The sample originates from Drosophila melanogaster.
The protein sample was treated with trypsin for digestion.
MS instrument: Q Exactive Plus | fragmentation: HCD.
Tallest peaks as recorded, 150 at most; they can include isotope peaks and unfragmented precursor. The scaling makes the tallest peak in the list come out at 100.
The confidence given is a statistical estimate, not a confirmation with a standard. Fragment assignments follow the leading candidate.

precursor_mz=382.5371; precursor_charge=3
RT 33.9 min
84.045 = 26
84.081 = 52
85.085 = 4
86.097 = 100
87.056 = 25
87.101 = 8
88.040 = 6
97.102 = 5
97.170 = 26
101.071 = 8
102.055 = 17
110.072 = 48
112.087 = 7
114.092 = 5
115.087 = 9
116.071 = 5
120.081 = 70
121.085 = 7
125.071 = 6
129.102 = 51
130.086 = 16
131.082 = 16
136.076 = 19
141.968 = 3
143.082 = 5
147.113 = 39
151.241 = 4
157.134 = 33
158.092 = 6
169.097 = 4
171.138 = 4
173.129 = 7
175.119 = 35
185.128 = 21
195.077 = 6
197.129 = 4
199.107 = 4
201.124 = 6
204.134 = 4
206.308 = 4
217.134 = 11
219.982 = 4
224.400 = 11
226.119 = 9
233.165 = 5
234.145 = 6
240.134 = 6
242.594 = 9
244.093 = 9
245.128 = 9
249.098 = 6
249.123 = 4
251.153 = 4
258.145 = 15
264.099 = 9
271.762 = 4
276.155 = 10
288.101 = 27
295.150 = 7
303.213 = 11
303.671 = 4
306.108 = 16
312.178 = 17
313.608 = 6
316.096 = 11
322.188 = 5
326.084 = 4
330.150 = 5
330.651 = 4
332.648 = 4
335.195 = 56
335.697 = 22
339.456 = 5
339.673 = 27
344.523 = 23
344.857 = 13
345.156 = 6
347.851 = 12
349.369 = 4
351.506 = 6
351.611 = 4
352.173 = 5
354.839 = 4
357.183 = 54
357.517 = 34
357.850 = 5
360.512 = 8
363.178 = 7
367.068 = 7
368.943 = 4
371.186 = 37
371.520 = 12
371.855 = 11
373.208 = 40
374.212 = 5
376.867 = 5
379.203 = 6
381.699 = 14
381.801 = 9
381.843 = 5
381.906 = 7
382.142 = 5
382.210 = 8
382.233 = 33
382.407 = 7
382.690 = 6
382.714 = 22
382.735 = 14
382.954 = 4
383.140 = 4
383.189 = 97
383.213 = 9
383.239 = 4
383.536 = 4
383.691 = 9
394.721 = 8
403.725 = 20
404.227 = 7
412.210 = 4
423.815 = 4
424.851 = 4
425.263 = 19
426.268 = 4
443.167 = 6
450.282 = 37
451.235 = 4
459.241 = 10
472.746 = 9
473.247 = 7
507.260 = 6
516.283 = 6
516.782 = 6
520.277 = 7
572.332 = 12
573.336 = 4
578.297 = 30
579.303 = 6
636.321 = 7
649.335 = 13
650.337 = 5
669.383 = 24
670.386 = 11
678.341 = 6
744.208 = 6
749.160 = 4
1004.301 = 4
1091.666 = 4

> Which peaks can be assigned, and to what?
175.119 is y1 +R, 312.178 is y2 +H, 425.263 is y3 +I, 572.332 is y4 +F, 669.383 is y5 +P, 335.195 is y5^2+, 403.725 is y6^2+ +H, 516.283 is y8^2+ +PQ, 344.523 is y8^3+, 158.092 is y1-17, 295.150 is y2-17, 459.241 is y7-17^2+, 195.077 is b2-17, 352.173 is b6-18^2+, 87.056 is a1, 363.178 is int. PQH, 84.045 is imm(Q-17), 86.097 is imm(L/I), 101.071 is imm(Q), 110.072 is imm(H), 112.087 is imm(R-17), 120.081 is imm(F), 87.101 is imm(L/I) 13C, 121.085 is imm(F) 13C, 335.697 is y5^2+ 13C, 344.857 is y8^3+ 13C, 404.227 is y6^2+ 13C, 426.268 is y3 13C, 516.782 is y8^2+ 13C, 573.336 is y4 13C, 670.386 is y5 13C

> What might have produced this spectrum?
NPQHPFIHR
Est. probability: 0.99